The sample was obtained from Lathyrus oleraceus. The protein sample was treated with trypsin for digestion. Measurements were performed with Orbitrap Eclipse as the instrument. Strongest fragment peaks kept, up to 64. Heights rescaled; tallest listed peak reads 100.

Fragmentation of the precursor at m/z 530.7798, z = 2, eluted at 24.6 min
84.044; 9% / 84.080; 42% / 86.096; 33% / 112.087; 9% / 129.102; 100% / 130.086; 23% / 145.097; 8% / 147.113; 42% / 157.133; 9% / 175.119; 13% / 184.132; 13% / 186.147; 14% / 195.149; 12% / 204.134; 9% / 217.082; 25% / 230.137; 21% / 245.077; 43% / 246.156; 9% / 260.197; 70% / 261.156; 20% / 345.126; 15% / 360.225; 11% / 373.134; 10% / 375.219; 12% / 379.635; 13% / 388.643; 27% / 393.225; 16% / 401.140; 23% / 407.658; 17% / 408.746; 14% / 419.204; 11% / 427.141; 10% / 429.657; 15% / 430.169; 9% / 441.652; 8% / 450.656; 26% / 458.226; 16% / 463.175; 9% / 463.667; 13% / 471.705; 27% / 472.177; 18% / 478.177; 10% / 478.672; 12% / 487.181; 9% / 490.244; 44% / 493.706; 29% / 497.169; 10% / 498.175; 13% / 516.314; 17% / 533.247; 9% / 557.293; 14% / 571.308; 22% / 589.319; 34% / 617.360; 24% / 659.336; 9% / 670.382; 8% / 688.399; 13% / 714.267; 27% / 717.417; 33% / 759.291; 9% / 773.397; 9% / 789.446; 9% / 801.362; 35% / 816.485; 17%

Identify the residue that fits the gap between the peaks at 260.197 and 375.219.
The spacing of 115.022 matches aspartate (D), whose residue mass is 115.027.

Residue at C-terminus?
Lysine, K.

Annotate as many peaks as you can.
* 84.044 = imm(E-H2O)
* 84.080 = imm(K-NH3)
* 86.096 = imm(L/I)
* 129.102 = y1-H2O
* 130.086 = y1-NH3
* 147.113 = y1
* 217.082 = a2
* 245.077 = b2
* 260.197 = y2
* 375.219 = y3
* 408.746 = y7++
* 458.226 = internal KVDD
* 571.308 = b5
* 589.319 = y5
* 717.417 = y6
* 801.362 = b7
* 816.485 = y7

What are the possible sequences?
DEVKVDDLK (near certain, 99%)

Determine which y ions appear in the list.
y1, y2, y3, y5, y6 and y7.